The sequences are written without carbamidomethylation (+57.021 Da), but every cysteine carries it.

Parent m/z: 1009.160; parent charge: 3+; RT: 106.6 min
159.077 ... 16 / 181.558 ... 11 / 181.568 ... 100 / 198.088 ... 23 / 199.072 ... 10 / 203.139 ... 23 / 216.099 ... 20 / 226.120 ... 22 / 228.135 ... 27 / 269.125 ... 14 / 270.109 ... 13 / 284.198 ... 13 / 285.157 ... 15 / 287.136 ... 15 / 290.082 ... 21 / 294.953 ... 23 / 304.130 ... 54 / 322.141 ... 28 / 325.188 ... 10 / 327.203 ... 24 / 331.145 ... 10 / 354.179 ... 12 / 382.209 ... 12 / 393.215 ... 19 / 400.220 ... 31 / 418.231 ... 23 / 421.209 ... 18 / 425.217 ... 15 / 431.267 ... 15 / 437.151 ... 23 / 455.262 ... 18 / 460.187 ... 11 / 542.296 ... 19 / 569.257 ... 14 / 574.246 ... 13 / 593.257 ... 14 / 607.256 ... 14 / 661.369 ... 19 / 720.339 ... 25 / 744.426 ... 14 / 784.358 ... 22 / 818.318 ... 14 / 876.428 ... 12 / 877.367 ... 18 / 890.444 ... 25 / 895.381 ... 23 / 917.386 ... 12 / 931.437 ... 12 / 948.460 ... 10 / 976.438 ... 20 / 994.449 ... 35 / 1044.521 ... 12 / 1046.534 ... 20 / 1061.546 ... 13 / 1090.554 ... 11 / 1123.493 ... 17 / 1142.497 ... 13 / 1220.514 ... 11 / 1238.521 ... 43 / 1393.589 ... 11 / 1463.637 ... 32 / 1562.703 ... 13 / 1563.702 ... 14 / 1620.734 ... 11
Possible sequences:
1. ASYVGDSSQVEDPGAVGLCEFLK(+42.01)GVQSAL (90%)
Elemental formula: C131H205N33O47S | Monoisotopic mass: 3024.4386 Da | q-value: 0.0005 | Protein: Dihydroxyacetone kinase 1 (DAK1, P54838) | Location: 556-584 | Taxon: Saccharomyces cerevisiae | Precursor neutral mass: 3024.458 Da
Peak labels: 159.077 = b2 | 203.139 = y2 | 226.120 = int(PGA) | 228.135 = int(GAV) | 269.125 = int(QSA-H2O) | 270.109 = int(DPG) | 285.157 = int(GVQ) | 287.136 = int(QSA) | 304.130 = b3-H2O | 322.141 = b3 | 325.188 = int(PGAV) | 327.203 = int(K(+42.01)GV) | 331.145 = int(GLC) | 382.209 = int(PGAVG) | 393.215 = a4 | 400.220 = y4-H2O | 418.231 = y4 | 421.209 = b4 | 431.267 = int(FLK(+42.01)) | 437.151 = int(CEF) | 455.262 = int(K(+42.01)GVQ) | 460.187 = int(GLCE) | 593.257 = b6 | 744.426 = y7 | 877.367 = b9-H2O | 895.381 = b9 | 976.438 = b10-H2O | 994.449 = b10 | 1123.493 = b11 | 1220.514 = b12-H2O | 1238.521 = b12 | 1463.637 = b15 | 1562.703 = b16 | 1563.702 = b16 13C

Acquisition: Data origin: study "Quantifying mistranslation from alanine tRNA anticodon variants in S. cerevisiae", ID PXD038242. Derived from Saccharomyces cerevisiae. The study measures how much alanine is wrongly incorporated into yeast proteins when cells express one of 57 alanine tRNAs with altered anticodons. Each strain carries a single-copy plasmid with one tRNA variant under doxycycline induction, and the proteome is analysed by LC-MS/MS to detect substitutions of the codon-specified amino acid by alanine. Proteolysis: trypsin. MS/MS on Orbitrap Eclipse, fragmentation by HCD.